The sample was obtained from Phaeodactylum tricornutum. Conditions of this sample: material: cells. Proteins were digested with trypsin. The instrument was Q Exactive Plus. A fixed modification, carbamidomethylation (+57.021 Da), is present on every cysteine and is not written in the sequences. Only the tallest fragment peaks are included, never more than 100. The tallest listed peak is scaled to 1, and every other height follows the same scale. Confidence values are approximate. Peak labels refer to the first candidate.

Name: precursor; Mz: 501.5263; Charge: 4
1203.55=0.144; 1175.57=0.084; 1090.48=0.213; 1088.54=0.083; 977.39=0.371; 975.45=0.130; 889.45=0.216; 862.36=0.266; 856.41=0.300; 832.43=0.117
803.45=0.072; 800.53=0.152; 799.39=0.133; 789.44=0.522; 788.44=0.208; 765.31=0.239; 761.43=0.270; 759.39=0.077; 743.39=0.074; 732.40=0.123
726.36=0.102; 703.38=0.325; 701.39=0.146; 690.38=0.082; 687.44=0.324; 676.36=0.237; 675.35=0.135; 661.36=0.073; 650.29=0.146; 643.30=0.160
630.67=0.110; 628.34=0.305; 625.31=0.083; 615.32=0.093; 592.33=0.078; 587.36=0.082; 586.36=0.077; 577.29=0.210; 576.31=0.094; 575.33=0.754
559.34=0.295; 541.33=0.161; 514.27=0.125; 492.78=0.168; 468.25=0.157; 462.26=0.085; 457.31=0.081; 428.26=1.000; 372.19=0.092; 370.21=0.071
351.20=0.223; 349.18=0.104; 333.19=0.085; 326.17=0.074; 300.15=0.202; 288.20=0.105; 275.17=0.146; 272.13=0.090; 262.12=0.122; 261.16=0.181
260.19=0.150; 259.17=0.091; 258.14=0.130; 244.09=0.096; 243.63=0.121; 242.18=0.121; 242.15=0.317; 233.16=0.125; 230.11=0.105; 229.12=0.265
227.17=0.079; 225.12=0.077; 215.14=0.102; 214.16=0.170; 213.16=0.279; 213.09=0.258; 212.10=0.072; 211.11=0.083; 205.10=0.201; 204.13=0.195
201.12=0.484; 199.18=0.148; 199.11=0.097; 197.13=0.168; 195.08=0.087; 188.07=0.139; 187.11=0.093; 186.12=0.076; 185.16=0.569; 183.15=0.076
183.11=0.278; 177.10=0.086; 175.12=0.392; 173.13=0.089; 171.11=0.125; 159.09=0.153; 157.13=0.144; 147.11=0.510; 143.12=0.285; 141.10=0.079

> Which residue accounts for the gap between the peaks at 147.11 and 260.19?
Between the peaks lies a gap of 113.08, matching leucine or isoleucine (L/I), for which the residue mass is 113.08.

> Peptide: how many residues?
A total of 17 residues.

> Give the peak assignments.
147.11 y_1 +K; 260.19 y_2 +L; 559.34 y_5 +GEL; 687.44 y_6 +K; 800.53 y_7 +I; 457.31 y_8²⁺ +L; 592.33 y_15³⁺; 630.67 y_16³⁺ +D; 229.12 b_2 +LD; 975.45 b_8; 1090.48 b_9 +D; 1203.55 b_10 +L; 242.18 y_2-H2O; 541.33 y_5-H2O; 211.11 b_2-H2O; 201.12 a_2; 1175.57 a_10

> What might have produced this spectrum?
LDSYRENPDLIKGELLK
Confidence: 0.99

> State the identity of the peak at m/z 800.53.
The identity of the m/z 800.53 peak is y_7: the last 7 residues (IKGELLK), charge 1+.

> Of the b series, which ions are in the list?
b2, b8, b9 and b10.

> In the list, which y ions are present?
y1, y2, y5, y6, y7, y8, y15 and y16.

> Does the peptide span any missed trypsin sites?
The number of missed sites is 2: after R5 and K12.